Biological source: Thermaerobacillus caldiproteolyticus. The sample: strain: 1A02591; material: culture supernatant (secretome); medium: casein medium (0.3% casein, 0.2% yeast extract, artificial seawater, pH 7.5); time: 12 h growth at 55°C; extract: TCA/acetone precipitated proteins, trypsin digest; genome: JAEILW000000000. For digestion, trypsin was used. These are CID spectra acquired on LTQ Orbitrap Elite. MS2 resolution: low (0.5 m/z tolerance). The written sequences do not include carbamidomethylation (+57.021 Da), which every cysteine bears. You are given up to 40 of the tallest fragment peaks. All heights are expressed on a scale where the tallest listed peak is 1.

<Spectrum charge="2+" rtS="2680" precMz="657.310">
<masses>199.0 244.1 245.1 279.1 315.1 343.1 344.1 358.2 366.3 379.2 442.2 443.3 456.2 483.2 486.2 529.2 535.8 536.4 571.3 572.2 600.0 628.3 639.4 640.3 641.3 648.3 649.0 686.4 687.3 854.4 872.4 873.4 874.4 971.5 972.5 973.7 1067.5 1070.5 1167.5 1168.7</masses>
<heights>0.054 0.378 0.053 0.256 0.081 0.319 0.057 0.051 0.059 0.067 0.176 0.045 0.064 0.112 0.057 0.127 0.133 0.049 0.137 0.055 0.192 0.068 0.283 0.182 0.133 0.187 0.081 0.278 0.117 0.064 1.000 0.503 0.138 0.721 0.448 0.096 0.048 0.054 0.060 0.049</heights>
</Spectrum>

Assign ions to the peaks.
872.4 is y7; 971.5 is y8; 873.4 is y7 iso1; 972.5 is y8 iso1; 244.1 is b3; 343.1 is b4; 686.4 is y6; 600.0 is y11^2+; 648.3 is precursor-H2O^2+; 442.2 is b5; 571.3 is y5; 535.8 is y9^2+; 687.3 is y6 iso1; 315.1 is a4; 628.3 is b6; 456.2 is y4; 854.4 is y7-H2O; 1167.5 is b11; 486.2 is y8^2+; 572.2 is y5 iso1; 1070.5 is y9; 1168.7 is b11 iso1; 443.3 is b5 iso1

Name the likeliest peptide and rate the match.
DGAVVWDDHATK
Chance of being right: 0.99
Close rivals: nothing close

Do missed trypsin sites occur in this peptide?
Missed cleavages: none.

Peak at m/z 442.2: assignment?
The signal at m/z 442.2 is annotated b5: the first 5 residues (DGAVV), charge 1+.

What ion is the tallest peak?
m/z: 872.4 | Ion: y7 | Description: the last 7 residues (WDDHATK), charge 1+